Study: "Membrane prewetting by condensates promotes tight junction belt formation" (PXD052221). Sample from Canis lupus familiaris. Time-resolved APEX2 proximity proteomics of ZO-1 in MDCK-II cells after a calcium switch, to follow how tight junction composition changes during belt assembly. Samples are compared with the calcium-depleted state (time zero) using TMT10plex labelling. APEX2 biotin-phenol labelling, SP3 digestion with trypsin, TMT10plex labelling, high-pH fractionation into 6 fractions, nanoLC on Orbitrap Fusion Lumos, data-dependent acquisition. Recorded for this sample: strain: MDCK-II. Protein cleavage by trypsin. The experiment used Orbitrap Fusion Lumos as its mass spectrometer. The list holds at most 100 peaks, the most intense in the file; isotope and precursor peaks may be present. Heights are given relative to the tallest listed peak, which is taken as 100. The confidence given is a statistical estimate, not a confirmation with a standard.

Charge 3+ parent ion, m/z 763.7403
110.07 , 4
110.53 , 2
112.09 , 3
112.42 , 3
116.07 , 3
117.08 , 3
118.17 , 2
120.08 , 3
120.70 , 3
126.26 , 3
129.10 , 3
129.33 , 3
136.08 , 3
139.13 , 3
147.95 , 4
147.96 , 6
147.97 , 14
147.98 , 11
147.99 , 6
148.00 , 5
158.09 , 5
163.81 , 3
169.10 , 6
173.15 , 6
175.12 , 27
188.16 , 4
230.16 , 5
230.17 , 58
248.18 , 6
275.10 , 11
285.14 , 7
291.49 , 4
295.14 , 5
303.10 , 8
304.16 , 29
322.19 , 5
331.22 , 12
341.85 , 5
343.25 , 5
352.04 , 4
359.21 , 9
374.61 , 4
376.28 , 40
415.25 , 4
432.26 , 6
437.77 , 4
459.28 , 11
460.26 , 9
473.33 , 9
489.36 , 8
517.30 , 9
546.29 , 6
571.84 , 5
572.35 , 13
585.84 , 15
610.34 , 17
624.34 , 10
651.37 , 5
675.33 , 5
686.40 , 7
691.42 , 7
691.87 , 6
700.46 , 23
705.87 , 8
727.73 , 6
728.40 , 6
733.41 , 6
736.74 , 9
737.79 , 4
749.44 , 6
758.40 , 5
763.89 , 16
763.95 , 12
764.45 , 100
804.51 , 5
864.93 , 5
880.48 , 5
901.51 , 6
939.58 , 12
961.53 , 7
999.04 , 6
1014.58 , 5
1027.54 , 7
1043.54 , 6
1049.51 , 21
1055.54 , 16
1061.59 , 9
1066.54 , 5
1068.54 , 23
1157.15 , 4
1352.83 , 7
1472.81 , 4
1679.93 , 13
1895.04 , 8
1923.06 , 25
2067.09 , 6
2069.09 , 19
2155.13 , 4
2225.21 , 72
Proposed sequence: (+229.16)-TQINSQLRPLM(+15.99)SELEER
Reliability: 0.99
Chemical formula: C93[13C]4H166N27[15N]O33S | Bonds covered: 9 of 16 | Neutral mass: 2288.199 Da | Residues the ladder does not order: I3-N4, S5-L7, P9-S12, L14-E15
What each peak is: 230.17 tag ion | 304.16 y2 | 175.12 y1 | 1055.54 y9-CH4SO | 585.84 b8^2+ | 1679.93 b13-CH4SO | 331.22 b1 | 459.28 b2 | 686.40 b4 | 546.29 y4 | 1014.58 b7 | 158.09 y1-NH3 | 675.33 y5 | 112.09 immonium R-NH3